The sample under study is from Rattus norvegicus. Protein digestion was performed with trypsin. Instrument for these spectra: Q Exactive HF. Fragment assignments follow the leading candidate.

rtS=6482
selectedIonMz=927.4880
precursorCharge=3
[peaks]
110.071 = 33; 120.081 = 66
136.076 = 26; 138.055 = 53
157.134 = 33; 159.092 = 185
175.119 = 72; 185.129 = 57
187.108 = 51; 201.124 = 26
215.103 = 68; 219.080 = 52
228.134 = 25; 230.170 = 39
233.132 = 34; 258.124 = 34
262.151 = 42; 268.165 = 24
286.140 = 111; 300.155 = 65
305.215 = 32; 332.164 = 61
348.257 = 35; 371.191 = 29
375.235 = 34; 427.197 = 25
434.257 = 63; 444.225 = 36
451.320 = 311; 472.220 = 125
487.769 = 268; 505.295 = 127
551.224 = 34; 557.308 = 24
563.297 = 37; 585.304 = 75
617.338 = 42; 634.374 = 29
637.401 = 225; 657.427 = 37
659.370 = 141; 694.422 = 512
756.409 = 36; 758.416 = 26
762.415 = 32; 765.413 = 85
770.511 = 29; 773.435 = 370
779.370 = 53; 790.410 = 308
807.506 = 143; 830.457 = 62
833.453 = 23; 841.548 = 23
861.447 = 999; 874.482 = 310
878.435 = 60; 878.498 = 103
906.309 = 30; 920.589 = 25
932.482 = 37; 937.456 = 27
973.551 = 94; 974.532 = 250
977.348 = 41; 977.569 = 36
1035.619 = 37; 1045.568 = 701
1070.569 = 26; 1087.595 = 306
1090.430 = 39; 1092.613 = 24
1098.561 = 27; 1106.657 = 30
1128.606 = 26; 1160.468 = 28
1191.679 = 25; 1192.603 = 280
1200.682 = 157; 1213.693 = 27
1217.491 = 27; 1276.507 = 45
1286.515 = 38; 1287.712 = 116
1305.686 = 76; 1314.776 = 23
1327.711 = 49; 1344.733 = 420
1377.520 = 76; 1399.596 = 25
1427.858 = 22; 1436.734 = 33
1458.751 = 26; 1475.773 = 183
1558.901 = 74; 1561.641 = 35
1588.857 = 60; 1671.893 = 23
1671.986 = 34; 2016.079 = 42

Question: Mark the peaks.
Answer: 175.119 -> y1 +R, 262.151 -> y2 +S, 375.235 -> y3 +L, 563.297 -> y5 +GM, 773.435 -> y7 +PL, 874.482 -> y8 +T, 973.551 -> y9 +V, 1087.595 -> y10 +N, 1200.682 -> y11 +L, 1287.712 -> y12 +S, 1344.733 -> y13 +G, 1475.773 -> y14 +M, 1588.857 -> y15 +L, 434.257 -> b1 +[TMTpro]-E, 505.295 -> b2 +A, 659.370 -> b4 +PG, 790.410 -> b5 +M, 861.447 -> b6 +A, 974.532 -> b7 +L, 1045.568 -> b8 +A, 1192.603 -> b9 +M[Oxidation], 1305.686 -> b10 +L, 1436.734 -> b11 +M, 756.409 -> y7-NH3, 1070.569 -> y10-NH3, 1327.711 -> y13-NH3, 1458.751 -> y14-NH3, 1671.893 -> y16-CH4SO, 1128.606 -> b9-CH4SO, 762.415 -> a5, 833.453 -> a6, 157.134 -> int(AL-CO), 185.129 -> int(AL), 201.124 -> int(SL), 219.080 -> int(AM[Oxidation]), 228.134 -> int(LN), 268.165 -> int(PLG), 332.164 -> int(LAM[Oxidation]), 305.215 -> intact tag

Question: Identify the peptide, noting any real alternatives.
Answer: [TMTpro]-EAPGMALAM[Oxidation]LMGSLNVTPLGMLSR (confidence 99%)

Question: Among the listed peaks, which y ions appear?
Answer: y1, y2, y3, y5, y7, y8, y9, y10, y11, y12, y13, y14 and y15.

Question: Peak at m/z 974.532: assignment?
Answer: The m/z 974.532 peak is b7, meaning the first 7 residues (EAPGMAL), charge 1+.